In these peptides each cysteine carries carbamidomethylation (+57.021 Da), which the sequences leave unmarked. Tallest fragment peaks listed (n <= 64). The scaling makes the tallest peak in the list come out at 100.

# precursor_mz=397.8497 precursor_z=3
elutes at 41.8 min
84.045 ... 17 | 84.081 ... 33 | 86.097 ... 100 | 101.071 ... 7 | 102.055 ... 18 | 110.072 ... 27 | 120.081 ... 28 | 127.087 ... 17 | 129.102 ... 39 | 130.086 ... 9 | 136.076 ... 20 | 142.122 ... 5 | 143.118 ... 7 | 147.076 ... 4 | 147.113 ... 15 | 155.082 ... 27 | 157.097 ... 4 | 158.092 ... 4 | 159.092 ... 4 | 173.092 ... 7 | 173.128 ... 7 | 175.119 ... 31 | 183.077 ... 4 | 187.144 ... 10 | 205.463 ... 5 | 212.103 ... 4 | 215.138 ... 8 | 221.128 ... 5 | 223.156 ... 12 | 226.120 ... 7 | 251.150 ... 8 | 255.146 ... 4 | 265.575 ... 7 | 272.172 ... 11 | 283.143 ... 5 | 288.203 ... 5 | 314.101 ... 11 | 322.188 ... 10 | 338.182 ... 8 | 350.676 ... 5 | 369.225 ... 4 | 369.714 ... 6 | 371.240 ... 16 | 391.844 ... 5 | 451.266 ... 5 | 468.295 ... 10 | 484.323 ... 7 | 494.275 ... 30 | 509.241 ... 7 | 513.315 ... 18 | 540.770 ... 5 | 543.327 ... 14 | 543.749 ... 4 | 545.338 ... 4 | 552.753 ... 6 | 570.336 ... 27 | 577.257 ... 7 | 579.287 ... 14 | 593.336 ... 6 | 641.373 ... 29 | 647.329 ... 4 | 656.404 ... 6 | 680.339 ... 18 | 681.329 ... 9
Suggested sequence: SSSTEPPPPVR with a calcium ion in place of two protons (+37.947 Da); the site is not settled
How sure: 40%
Neutral mass: 1190.527 Da
Annotated peaks: a2 = 147.076, y1-NH3 = 158.092, y1 = 175.119, y3 = 371.240, precursor-H2O+++ = 391.844, y4-NH3 = 451.266, y4 = 468.295, y9++ = 509.241, y10-H2O++ = 543.749, y10++ = 552.753

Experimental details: The sample originates from Homo sapiens. Recorded for this sample: material: cells; extract: anti-Flag immunoprecipitation. The protein sample was treated with trypsin for digestion. Instrument = Q Exactive HF; fragmentation = HCD.